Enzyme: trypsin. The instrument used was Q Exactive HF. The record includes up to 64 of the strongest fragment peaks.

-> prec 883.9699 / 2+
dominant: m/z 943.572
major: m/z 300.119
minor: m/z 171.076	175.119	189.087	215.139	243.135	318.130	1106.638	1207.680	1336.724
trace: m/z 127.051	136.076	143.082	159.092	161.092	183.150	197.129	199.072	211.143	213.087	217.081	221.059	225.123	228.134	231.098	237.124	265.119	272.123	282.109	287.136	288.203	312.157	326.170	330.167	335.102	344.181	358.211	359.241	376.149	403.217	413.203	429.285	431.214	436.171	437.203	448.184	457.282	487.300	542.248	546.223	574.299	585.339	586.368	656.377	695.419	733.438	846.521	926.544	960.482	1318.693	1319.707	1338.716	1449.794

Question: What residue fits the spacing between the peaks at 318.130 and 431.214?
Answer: The gap comes to 113.084. The residue that fits is leucine or isoleucine (L/I), residue mass 113.084.

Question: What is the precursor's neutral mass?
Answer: Neutral mass = 2 × (m/z − 1.00728) = 1765.925 Da.

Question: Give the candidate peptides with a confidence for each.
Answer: TSEIETYPLFVQAIR
Confidence: near certain, 99%
Other contenders: none

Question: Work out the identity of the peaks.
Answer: 136.076: immonium Y; 161.092: a2; 171.076: b2-H2O; 175.119: y1; 183.150: int(PL-CO); 189.087: b2; 199.072: int(SE-H2O); 211.143: int(PL); 213.087: int(ET-H2O); 215.139: int(EI-CO); 217.081: int(SE); 225.123: int(EI-H2O); 228.134: int(VQ); 231.098: int(ET); 237.124: int(TY-CO); 243.135: int(EI); 265.119: int(TY); 288.203: y2; 300.119: b3-H2O; 312.157: int(SEI-H2O); 318.130: b3; 326.170: int(IET-H2O); 330.167: int(SEI); 344.181: int(IET); 358.211: int(PLF); 359.241: y3; 403.217: a4; 413.203: b4-H2O; 431.214: b4; 457.282: int(PLFV); 487.300: y4; 542.248: b5-H2O; 585.339: int(PLFVQ); 586.368: y5; 656.377: int(PLFVQA); 733.438: y6; 846.521: y7; 926.544: y8-NH3; 943.572: y8; 1106.638: y9; 1207.680: y10; 1319.707: y11-NH3; 1336.724: y11

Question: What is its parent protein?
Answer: chitinase (AFUA_3G07160, A4D9F7, Aspergillus fumigatus), residues 144 to 158.

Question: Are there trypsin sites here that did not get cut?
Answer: Count: 0.